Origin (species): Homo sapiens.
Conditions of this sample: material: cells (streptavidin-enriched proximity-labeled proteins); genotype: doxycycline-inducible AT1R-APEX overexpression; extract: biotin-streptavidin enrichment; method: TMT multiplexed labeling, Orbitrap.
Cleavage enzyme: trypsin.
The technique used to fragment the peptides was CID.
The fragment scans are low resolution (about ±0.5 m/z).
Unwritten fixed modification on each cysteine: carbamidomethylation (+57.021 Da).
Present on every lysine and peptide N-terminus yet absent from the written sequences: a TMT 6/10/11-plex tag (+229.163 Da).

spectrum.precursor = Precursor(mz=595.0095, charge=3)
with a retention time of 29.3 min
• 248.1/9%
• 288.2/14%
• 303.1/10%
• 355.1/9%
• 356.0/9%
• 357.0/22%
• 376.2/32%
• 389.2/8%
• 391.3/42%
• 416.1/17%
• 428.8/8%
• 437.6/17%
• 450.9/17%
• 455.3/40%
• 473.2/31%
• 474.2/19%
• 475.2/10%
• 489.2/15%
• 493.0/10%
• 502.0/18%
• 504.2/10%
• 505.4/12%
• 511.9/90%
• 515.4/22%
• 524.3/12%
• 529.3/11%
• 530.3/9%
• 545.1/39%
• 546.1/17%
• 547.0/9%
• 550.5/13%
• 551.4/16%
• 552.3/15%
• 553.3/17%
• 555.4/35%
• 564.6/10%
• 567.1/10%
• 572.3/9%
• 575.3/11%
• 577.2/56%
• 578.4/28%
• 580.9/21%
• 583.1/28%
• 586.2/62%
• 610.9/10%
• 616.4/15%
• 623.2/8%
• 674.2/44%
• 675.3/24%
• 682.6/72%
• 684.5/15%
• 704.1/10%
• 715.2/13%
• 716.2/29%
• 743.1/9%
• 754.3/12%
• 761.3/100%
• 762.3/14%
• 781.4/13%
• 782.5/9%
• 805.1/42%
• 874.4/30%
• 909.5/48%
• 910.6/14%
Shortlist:
#1 PLIEVQLSEEQIR | near certain, 99%
Elemental formula: C76[13C]4H136N19[15N]O25 | Precursor error: -1.3 ppm | Explained intensity: 45% | Measured neutral mass: 1782.007 Da | Stretches of unproven order: P1-I3
Fragment ions: [(288.2, "y2"), (416.1, "y3"), (545.1, "y4"), (674.2, "y5"), (761.3, "y6"), (874.4, "y7"), (437.6, "y7^2"), (551.4, "y9^2"), (553.3, "b3"), (781.4, "b5"), (909.5, "b6"), (455.3, "b6^2"), (511.9, "b7^2"), (555.4, "b8^2"), (684.5, "b10^2"), (805.1, "b12^2"), (610.9, "b9-H2O^2"), (546.1, "y4+i"), (675.3, "y5+i"), (762.3, "y6+i"), (910.6, "b6+i")]